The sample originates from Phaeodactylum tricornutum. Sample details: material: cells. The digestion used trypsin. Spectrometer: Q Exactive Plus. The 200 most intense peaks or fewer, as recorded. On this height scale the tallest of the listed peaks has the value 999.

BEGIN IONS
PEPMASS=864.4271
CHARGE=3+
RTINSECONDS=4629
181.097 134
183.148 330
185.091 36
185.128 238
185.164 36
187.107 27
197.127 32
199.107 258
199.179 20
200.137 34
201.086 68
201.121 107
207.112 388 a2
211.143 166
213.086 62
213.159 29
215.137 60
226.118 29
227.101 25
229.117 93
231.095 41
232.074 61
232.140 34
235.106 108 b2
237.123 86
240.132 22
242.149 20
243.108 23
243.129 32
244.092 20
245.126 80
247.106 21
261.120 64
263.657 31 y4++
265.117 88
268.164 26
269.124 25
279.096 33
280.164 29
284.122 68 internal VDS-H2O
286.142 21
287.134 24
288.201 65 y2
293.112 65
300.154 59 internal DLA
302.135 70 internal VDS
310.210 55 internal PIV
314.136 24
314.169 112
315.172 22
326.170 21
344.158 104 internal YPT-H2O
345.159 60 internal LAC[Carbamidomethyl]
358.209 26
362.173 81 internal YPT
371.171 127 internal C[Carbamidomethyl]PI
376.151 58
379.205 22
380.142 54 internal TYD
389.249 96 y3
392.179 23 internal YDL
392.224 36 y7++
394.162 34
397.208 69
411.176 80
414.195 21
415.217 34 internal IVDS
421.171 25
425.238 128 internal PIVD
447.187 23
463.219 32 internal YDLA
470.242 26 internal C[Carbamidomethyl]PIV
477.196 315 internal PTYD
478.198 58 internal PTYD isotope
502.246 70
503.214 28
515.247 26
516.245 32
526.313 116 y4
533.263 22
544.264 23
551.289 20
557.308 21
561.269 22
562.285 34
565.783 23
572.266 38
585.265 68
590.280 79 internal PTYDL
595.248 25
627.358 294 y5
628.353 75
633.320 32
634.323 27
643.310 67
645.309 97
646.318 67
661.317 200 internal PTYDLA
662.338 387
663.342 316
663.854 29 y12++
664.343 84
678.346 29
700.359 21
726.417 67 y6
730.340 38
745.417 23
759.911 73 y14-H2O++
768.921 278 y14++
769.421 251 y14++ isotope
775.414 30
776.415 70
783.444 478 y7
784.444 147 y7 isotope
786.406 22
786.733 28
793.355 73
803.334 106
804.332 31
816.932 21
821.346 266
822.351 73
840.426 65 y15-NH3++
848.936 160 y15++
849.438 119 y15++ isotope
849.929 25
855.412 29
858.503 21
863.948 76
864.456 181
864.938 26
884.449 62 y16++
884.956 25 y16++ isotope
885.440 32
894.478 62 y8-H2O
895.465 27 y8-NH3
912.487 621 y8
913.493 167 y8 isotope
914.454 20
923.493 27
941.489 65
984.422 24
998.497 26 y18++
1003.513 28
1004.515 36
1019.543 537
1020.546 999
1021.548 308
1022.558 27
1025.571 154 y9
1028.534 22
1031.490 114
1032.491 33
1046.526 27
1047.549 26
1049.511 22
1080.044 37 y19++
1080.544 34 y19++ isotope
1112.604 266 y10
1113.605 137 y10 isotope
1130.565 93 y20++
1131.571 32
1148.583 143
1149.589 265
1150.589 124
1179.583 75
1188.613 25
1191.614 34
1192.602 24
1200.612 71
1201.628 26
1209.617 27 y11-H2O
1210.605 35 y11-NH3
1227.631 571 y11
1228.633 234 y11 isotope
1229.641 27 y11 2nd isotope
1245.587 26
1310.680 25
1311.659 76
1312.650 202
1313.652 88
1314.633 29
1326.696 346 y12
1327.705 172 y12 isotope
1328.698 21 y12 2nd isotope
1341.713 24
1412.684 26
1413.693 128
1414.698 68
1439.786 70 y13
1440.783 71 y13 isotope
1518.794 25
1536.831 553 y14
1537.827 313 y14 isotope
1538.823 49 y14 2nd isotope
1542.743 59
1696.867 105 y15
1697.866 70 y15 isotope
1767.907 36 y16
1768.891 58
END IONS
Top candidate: AYPTYDLAC[Carbamidomethyl]PIVDSIEGVTHTLR (confidence 90%)
Modified residues: carbamidomethylation on C9
Chemical formula: C115H179N29O37S
Precursor mass error: -5.5 ppm
Explained intensity: 47%
Protein: glutamate--tRNA ligase (GluRS_1, B7FQ83)
Neutral mass: 2590.259 Da